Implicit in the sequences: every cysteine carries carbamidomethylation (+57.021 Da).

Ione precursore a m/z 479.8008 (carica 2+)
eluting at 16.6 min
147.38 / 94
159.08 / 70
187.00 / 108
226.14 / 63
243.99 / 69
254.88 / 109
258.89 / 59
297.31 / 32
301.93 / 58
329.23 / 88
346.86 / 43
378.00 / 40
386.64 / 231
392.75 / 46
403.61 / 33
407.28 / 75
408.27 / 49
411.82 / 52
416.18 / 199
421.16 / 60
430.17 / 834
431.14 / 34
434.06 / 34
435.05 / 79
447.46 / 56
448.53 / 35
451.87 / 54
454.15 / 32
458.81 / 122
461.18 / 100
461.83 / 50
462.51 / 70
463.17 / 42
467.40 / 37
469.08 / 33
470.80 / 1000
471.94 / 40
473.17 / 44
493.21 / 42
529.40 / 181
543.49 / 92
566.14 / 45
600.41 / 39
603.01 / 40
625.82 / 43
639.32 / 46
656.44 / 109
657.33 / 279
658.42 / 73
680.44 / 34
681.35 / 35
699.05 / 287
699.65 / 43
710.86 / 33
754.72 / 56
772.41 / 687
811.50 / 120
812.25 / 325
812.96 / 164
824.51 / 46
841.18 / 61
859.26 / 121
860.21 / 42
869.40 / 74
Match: VSDKIGVIK
Match confidence: 99%
Mods: none
Bonds covered: 7 of 8
Source protein: Phosphoglycerate kinase (pgk, A0A2T5IN96)
Residues: 203-211
Neutral mass: 957.587 Da
Residues whose order the peaks leave open: V7-I8
Annotated peaks: 159.08 (a2), 187.00 (b2), 301.93 (b3), 329.23 (y6^2+), 386.64 (y7^2+), 416.18 (y4), 430.17 (b4), 431.14 (b4 M+1), 470.80 (parent-H2O^2+), 529.40 (y5), 600.41 (b6), 657.33 (y6), 658.42 (y6 M+1), 681.35 (b7-H2O), 772.41 (y7), 812.25 (b8), 859.26 (y8), 860.21 (y8 M+1)

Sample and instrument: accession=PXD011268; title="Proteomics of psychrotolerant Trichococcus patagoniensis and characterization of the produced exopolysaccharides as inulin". The sample derives from Trichococcus patagoniensis. Experimental condition: strain: DSM 18806T; material: cells; treatment: growth at 30 °C; extract: French press lysate, in-gel tryptic digest; fraction: gel slice b. The enzyme used for digestion was trypsin. MS instrument: LTQ Orbitrap | fragmentation: CID. Expect fragment mass errors of up to 0.5 m/z.